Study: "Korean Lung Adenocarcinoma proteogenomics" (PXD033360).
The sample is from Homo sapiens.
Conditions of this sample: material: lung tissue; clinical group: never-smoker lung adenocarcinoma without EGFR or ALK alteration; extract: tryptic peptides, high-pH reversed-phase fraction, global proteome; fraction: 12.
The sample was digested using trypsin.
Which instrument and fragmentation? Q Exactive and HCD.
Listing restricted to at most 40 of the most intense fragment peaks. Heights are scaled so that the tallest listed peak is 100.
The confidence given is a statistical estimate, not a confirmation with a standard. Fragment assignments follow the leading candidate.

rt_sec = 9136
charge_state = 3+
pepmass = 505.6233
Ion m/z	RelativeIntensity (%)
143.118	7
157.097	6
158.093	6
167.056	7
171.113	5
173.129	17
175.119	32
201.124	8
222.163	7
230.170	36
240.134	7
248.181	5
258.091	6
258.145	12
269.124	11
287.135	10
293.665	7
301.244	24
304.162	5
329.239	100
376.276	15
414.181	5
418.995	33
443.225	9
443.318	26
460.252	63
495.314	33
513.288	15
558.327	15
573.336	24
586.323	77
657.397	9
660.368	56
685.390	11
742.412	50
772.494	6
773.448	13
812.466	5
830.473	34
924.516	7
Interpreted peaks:
329.239 b1
586.323 b3
460.252 y4
660.368 y6
742.412 b5
230.170 tag ion
830.473 y8
175.119 y1
301.244 a1
573.336 y5
173.129 int LS-CO
558.327 a3
773.448 y7
258.145 int GLS
685.390 b4
287.135 y2-NH3
443.225 y4-NH3
657.397 a4
201.124 int LS
240.134 int GLS-H2O
143.118 int GL-CO
924.516 b7-H2O
258.091 int PC[Carbamidomethyl]
157.097 int VG
158.093 y1-NH3
304.162 y2
414.181 int PC[Carbamidomethyl]VG
812.466 y8-H2O
171.113 int GL
Putative IDs:
1) [TMT6plex]-VPC[Carbamidomethyl]VGLSIGVER: 99%
Chemical formula: C63[13C]4H116N17[15N]O19S | Precursor mass error: -0.6 ppm | Intensity explained: 80% | Backbone bonds with an ion: 9 of 11 | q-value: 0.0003